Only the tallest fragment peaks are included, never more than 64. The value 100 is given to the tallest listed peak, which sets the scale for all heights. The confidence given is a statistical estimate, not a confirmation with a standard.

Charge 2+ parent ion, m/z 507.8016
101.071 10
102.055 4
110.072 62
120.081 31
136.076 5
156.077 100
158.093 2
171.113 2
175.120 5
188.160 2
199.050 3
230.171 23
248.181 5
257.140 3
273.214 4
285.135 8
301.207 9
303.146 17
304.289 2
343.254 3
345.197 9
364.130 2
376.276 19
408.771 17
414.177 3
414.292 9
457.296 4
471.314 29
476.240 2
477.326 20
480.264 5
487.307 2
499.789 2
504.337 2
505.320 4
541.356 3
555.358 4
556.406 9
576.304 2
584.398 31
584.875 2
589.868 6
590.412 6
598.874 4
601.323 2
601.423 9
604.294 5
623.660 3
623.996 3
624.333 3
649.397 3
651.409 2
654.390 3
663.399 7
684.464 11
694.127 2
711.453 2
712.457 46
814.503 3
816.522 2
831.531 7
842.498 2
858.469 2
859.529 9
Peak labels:
mz,ion
156.077,y1
110.072,H immonium
712.457,b5
120.081,F immonium
584.398,b4
471.314,b3
230.171,whole tag
303.146,y2
684.464,a5
101.071,Q immonium
301.207,b1
859.529,b6
556.406,a4
414.292,b2
285.135,y2-H2O
831.531,a6
273.214,a1
414.177,y3-NH3
171.113,int. LG
842.498,b6-NH3
Proposed peptide: (tmt)-ALGLQFH (secure)
Modifications: a TMT 6/10/11-plex tag on the N-terminus
Elemental formula: C45[13C]4H76N11[15N]O11
Calculated monoisotopic mass: 1013.5861 Da
Error: +2.5 ppm
Intensity explained: 68%
Backbone bonds with an ion: 6 of 6
Protein: Mitochondrial import inner membrane translocase subunit TIM44 (Timm44, O35094)
Protein's organism: Rattus norvegicus
Order not fixed by the main ion series: none

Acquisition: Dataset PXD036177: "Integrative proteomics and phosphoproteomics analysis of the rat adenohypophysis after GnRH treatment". This one is from Rattus norvegicus. Recorded for this sample: material: adenohypophysis; multiplexed conditions: negative control and GnRH (gonadorelin) treated. The digesting enzyme was trypsin. Spectra were acquired by HCD fragmentation; the instrument was Q Exactive HF.